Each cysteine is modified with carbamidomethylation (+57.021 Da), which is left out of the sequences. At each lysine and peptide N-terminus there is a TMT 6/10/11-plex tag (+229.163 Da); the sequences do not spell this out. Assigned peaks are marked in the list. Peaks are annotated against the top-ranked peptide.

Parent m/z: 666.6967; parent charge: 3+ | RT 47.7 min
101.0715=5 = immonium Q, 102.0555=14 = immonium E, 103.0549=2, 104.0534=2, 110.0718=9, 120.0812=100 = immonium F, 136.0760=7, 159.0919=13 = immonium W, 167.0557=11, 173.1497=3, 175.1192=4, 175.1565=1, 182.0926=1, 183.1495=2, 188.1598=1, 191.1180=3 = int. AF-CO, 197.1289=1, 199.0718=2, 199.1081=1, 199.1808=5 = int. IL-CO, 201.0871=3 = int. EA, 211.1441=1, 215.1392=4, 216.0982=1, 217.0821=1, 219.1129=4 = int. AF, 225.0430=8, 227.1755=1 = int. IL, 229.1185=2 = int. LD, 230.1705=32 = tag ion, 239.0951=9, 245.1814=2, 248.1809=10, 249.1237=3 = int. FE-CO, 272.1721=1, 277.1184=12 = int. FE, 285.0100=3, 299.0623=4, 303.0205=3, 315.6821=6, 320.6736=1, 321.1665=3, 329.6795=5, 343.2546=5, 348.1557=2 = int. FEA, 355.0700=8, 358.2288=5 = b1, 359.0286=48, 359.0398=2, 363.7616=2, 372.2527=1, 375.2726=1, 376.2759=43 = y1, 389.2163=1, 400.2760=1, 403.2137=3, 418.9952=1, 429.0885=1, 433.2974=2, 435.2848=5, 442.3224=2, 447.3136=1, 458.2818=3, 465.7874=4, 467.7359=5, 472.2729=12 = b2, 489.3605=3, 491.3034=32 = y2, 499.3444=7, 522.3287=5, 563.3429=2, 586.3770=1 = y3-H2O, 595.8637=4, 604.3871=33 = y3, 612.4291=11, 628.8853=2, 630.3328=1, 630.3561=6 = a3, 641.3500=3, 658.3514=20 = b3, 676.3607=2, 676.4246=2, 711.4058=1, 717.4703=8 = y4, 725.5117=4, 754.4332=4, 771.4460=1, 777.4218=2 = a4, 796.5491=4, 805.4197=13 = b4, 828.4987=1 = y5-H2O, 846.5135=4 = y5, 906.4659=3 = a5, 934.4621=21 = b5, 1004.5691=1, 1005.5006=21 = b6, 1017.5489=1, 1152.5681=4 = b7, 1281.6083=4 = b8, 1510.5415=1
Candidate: QNWFEAFEILDK
Est. probability: 0.99
Not ruled out: -
Mass error: +0.9 ppm | Bonds covered: 11 of 11 | Species: Homo sapiens

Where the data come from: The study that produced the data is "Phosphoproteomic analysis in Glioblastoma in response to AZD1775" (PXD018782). The sample was taken from Homo sapiens. Digestion was done with trypsin. Method used for fragmentation: HCD.